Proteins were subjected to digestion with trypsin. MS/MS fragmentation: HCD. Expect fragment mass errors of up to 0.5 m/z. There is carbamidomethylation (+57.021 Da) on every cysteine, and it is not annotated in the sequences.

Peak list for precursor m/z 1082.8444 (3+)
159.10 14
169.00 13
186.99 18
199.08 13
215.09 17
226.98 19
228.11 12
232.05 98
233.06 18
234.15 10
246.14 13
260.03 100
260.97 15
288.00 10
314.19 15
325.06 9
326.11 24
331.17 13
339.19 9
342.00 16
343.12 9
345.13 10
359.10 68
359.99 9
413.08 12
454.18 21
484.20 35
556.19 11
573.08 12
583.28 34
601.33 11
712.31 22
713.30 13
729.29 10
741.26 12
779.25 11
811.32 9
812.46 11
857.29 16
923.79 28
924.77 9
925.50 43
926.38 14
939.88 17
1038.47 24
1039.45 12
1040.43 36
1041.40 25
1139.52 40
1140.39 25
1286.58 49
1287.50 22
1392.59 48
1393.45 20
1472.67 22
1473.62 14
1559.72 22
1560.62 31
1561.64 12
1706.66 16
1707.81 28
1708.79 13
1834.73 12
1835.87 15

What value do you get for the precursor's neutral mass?
3245.511 Da, found by subtracting 1.00728 from the m/z and multiplying the difference by 3.

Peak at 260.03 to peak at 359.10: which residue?
The distance between the peaks is 99.07, which fits the residue mass of valine (V), 99.07.

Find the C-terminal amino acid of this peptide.
Arginine, symbol R.

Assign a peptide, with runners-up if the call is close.
CVVVDVGQDDPEVQFSWFVDNVEVHTAR
Confidence in the match: 0.99

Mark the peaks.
[(159.10, "imm(W)"), (232.05, "a2"), (246.14, "y2"), (260.03, "b2"), (331.17, "a3"), (359.10, "b3"), (359.99, "b3 isotope"), (484.20, "y4"), (573.08, "b5"), (583.28, "y5"), (712.31, "y6"), (729.29, "b7"), (811.32, "y7"), (857.29, "b8"), (925.50, "y8"), (926.38, "y8 isotope"), (1040.43, "y9"), (1041.40, "y9 isotope"), (1139.52, "y10"), (1140.39, "y10 isotope"), (1286.58, "y11"), (1287.50, "y11 isotope"), (1472.67, "y12"), (1473.62, "y12 isotope"), (1559.72, "y13"), (1706.66, "y14"), (1834.73, "y15"), (1835.87, "y15 isotope")]

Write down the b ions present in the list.
b2, b3, b5, b7 and b8.

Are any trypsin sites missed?
Count: 0.

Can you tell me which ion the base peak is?
m/z 260.03 is due to b2, that is, the first 2 residues (CV), charge 1+.